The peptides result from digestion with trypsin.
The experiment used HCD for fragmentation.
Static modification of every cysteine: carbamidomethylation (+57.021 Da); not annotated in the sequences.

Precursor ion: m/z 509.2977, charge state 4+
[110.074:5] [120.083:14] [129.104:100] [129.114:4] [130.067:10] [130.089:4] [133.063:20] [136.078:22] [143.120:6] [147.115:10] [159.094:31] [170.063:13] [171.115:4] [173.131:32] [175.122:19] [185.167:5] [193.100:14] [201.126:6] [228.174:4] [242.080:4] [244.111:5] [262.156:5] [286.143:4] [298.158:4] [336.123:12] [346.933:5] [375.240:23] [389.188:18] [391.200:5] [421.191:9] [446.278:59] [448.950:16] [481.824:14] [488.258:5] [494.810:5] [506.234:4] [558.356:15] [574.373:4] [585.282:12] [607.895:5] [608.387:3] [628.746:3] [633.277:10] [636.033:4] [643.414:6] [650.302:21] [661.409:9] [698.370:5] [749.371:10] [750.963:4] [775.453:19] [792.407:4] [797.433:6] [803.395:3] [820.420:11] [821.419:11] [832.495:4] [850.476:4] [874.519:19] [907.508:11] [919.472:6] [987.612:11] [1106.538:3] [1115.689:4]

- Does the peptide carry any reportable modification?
  No, none to report.

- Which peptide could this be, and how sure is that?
  * KWGYDVAVKIVNSKAISR	confident, 99%

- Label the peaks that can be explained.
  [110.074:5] [unknown] [120.083:14] [unknown] [129.104:100] [unknown] [129.114:4] [immonium R] [130.067:10] [unknown] [130.089:4] [unknown] [133.063:20] [unknown] [136.078:22] [immonium Y] [143.120:6] [internal-VA-CO] [147.115:10] [unknown] [159.094:31] [immonium W] [170.063:13] [unknown] [171.115:4] [internal-VA] [173.131:32] [internal-IS-CO] [175.122:19] [y1] [185.167:5] [unknown] [193.100:14] [unknown] [201.126:6] [internal-IS] [228.174:4] [internal-VK] [242.080:4] [unknown] [244.111:5] [internal-WG] [262.156:5] [y2] [286.143:4] [internal-DVA] [298.158:4] [b2-NH3] [336.123:12] [internal-GYD] [346.933:5] [unknown] [375.240:23] [y3] [389.188:18] [unknown] [391.200:5] [unknown] [421.191:9] [unknown] [446.278:59] [y4] [448.950:16] [unknown] [481.824:14] [unknown] [488.258:5] [unknown] [494.810:5] [unknown] [506.234:4] [unknown] [558.356:15] [y10^2] [574.373:4] [y5] [585.282:12] [unknown] [607.895:5] [y11^2] [608.387:3] [unknown] [628.746:3] [unknown] [633.277:10] [b5-NH3] [636.033:4] [y17^3] [643.414:6] [y12^2] [650.302:21] [b5] [661.409:9] [y6] [698.370:5] [unknown] [749.371:10] [b6] [750.963:4] [unknown] [775.453:19] [y7] [792.407:4] [unknown] [797.433:6] [unknown] [803.395:3] [b7-NH3] [820.420:11] [b7] [821.419:11] [b7 isotope] [832.495:4] [unknown] [850.476:4] [unknown] [874.519:19] [y8] [907.508:11] [unknown] [919.472:6] [b8] [987.612:11] [y9] [1106.538:3] [unknown] [1115.689:4] [y10]